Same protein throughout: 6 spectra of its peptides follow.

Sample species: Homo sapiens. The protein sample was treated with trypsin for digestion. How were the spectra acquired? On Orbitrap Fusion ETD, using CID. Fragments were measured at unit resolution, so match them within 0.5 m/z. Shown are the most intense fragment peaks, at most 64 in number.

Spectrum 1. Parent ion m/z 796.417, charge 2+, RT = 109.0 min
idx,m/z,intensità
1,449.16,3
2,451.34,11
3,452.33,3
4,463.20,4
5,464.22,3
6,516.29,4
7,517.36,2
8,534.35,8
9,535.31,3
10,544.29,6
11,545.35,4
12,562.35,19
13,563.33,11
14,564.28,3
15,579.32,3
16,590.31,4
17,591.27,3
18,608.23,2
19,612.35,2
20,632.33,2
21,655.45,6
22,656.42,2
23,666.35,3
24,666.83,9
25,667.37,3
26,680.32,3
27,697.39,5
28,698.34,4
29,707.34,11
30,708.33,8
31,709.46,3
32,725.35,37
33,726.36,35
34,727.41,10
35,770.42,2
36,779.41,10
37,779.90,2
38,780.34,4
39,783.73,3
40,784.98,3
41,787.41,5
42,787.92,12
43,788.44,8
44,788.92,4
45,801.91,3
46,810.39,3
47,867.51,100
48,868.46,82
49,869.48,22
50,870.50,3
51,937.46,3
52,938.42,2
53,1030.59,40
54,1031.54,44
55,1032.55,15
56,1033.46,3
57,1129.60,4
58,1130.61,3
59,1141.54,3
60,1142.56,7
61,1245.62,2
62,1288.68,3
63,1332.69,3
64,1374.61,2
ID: FLSDVYPDGFK[+304.2054] - very high
Ions assigned:
451.34	y1
452.33	y1 isotope
463.20	b4
534.35	a5
544.29	b5-H2O
562.35	b5
655.45	y3
656.42	y3 isotope
666.83	y9++
697.39	a6
707.34	b6-H2O
725.35	b6
770.42	y4
787.41	precursor-H2O++
867.51	y5
937.46	b8
1030.59	y6
1129.60	y7
1130.61	y7 isotope
1141.54	b10

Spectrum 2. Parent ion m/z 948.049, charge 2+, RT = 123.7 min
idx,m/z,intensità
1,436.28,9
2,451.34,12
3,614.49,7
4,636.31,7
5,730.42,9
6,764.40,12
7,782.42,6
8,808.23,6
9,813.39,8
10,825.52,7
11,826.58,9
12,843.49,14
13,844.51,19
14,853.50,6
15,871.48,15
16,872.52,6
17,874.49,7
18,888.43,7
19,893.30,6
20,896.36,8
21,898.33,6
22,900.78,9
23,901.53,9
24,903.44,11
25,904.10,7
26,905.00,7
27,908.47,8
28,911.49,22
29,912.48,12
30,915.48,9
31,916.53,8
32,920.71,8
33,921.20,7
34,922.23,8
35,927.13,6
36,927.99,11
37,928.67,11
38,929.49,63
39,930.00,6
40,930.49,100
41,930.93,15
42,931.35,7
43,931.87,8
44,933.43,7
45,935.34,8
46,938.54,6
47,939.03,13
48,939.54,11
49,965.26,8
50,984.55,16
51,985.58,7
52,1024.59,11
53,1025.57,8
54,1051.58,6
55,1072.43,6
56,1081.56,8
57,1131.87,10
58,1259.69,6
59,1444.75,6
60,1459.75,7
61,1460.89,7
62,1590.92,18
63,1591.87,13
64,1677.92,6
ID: [+304.2054]-MSIQFLGTVYK[+304.2054] - very high
Ions assigned:
436.28	b1
451.34	y1
614.49	y2
636.31	b3
730.42	y10++
764.40	b4
853.50	y5-H2O
871.48	y5
872.52	y5 isotope
911.49	b5
912.48	b5 isotope
939.03	precursor-H2O++
984.55	y6
985.58	y6 isotope
1024.59	b6
1025.57	b6 isotope
1081.56	b7
1131.87	y7
1259.69	y8
1444.75	b10
1459.75	y10
1460.89	y10 isotope

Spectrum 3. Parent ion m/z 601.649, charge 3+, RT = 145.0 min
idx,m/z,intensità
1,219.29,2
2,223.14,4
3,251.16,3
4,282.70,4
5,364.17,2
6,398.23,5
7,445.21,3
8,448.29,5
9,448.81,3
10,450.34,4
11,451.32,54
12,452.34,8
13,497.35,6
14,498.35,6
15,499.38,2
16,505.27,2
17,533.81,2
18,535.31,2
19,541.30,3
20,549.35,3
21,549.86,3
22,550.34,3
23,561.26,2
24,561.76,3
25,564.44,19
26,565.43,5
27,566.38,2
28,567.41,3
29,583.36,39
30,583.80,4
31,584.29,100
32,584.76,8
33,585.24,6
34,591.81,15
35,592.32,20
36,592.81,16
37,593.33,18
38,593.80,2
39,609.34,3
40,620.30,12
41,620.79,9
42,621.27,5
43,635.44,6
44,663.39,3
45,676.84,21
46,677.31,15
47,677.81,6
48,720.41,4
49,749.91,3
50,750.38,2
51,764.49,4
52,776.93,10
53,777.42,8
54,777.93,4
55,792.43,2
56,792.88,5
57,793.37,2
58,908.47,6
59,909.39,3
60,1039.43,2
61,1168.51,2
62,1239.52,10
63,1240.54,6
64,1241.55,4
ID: SYLNMDAIMEAIK[+304.2054] - very high
Ions assigned:
223.14	a2
251.16	b2
282.70	y2++
364.17	b3
398.23	b7++
448.29	y5++
451.32	y1
452.34	y1 isotope
564.44	y2
565.43	y2 isotope
584.29	b10++
592.32	b5-NH3
609.34	b5
620.30	b11++
635.44	y3
663.39	y9++
676.84	b12++
720.41	y10++
764.49	y4
776.93	y11++
908.47	b8
909.39	b8 isotope
1039.43	b9
1168.51	b10
1239.52	b11
1240.54	b11 isotope

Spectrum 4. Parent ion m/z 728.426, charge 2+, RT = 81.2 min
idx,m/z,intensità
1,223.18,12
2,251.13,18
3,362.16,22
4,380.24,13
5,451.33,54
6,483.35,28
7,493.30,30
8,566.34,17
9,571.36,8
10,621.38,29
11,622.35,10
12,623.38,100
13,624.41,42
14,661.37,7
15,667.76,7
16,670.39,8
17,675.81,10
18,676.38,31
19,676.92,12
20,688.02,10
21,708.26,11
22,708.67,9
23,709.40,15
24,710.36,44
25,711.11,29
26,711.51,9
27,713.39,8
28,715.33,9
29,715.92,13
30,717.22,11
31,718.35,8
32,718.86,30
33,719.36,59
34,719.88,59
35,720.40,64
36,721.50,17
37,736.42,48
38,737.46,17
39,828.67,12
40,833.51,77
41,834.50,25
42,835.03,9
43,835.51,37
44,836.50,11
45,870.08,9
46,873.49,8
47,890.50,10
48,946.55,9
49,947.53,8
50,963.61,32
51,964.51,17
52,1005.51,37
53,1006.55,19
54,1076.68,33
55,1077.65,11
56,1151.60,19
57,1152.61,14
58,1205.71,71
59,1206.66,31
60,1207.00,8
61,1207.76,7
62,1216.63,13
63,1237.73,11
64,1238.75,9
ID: HIEIQVLGDK[+304.2054] - very high
Ions assigned:
223.18	a2
251.13	b2
362.16	b3-H2O
380.24	b3
451.33	y1
493.30	b4
566.34	y2
621.38	b5
622.35	b5 isotope
623.38	y3
624.41	y3 isotope
719.36	precursor-H2O++
720.40	b6
721.50	b6 isotope
736.42	y4
737.46	y4 isotope
833.51	b7
834.50	b7 isotope
835.51	y5
836.50	y5 isotope
873.49	b8-NH3
890.50	b8
946.55	y6-NH3
963.61	y6
964.51	y6 isotope
1005.51	b9
1006.55	b9 isotope
1076.68	y7
1077.65	y7 isotope
1205.71	y8
1206.66	y8 isotope

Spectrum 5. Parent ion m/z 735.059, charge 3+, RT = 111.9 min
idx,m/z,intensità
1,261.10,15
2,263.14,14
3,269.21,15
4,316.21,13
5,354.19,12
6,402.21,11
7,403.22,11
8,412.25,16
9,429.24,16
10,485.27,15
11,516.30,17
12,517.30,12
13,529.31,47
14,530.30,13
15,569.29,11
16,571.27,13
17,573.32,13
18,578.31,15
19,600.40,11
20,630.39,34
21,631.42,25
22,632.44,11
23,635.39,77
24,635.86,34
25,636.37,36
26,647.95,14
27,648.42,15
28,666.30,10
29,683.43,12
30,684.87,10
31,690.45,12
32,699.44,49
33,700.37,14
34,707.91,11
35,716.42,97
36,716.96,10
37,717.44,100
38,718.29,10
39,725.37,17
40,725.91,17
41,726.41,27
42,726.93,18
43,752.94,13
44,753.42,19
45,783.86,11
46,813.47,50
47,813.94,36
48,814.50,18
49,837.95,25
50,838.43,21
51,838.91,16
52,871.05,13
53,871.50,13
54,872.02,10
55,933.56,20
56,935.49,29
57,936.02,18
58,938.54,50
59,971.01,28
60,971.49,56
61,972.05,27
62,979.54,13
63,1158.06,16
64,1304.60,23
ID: VYAEDPYK[+304.2054]SFGLPSIGR - very high
Ions assigned:
263.14	b2
316.21	b3-H2O
529.31	y5
530.30	y5 isotope
578.31	b5
635.86	b8++
683.43	y10++
699.44	y7
700.37	y7 isotope
752.94	b10++
813.47	y12++
837.95	b12++
871.05	y13++
933.56	y9
935.49	y14++
971.49	y15++

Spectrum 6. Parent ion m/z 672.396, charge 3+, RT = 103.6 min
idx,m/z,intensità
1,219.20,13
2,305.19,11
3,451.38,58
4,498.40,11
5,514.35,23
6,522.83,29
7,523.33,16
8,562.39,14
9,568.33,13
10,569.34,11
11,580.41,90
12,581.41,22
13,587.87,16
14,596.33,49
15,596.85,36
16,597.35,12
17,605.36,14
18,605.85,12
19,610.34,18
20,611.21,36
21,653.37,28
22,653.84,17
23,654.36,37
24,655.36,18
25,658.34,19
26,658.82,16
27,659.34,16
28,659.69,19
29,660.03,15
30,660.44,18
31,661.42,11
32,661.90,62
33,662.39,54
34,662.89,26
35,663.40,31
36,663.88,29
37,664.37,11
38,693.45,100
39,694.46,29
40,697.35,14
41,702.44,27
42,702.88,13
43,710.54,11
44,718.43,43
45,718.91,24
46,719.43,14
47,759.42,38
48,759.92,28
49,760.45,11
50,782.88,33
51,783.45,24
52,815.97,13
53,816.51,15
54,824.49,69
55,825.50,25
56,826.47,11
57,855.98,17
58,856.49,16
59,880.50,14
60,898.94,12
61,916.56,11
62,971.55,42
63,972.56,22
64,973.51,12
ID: LAAELNK[+304.2054]FMLEK[+304.2054] - very high
Ions assigned:
451.38	y1
522.83	b7++
562.39	y2-H2O
580.41	y2
581.41	y2 isotope
596.33	b8++
611.21	y10+++
661.90	b9++
693.45	y3
694.46	y3 isotope
702.44	y6++
718.43	b10++
759.42	y7++
782.88	b11++
815.97	y8++
824.49	y4
825.50	y4 isotope
880.50	y9++
971.55	y5
972.56	y5 isotope

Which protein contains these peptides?
Propionyl-CoA carboxylase alpha chain, mitochondrial (PCCA, P05165).

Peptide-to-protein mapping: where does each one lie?
SYLNMDAIMEAIK (120-132), HIEIQVLGDK (269-278), VYAEDPYKSFGLPSIGR (400-416), FLSDVYPDGFK (503-513), MSIQFLGTVYK (625-635), LAAELNKFMLEK (642-653).

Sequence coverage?
Together they cover 74 out of 728 residues (10%).